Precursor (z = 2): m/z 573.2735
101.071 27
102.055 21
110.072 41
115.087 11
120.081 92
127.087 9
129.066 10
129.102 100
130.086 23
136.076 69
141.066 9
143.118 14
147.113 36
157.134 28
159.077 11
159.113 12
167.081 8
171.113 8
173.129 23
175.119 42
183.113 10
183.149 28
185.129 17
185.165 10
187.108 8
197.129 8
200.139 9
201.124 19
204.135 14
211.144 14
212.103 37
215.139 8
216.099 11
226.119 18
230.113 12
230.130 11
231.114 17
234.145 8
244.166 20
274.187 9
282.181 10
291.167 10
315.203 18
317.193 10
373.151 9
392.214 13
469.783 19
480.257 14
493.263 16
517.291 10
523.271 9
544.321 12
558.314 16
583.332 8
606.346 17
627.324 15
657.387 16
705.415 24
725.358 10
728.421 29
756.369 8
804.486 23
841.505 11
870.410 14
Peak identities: y(1) +R = 175.119 | y(3) +AA = 317.193 | y(4) +Y = 480.257 | y(5) +F = 627.324 | y(6) +E = 756.369 | y(7) +N = 870.410 | b(3)-NH3 = 373.151 | a(1) = 101.071 | immonium E = 102.055 | immonium F = 120.081 | immonium Y = 136.076
Proposed peptides:
* QFNEFYAAR [0.99]
Error: +2.0 ppm
Backbone bonds with an ion: 6 of 8
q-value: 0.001
Observed mass: 1144.532 Da
Order taken from the database: Q1-F2
Looks chimeric with: ASAIVVITTSGK, 2+, precursor 573.84. Ions: y(1) = 147.113 | b(2) = 159.077 | y(2) = 204.135 | b(3) = 230.113 | y(3) = 291.167 | y(4) = 392.214 | y(5) = 493.263 | y(6) = 606.346 | y(7) = 705.415 | y(8) = 804.486

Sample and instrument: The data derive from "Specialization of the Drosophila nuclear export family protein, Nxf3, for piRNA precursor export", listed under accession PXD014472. This one is from Drosophila melanogaster. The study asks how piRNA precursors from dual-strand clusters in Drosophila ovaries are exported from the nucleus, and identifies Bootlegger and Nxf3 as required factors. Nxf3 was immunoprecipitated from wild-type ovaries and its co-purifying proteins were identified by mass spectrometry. The protease here was trypsin. Fragmentation was carried out by HCD, with Q Exactive HF as the instrument.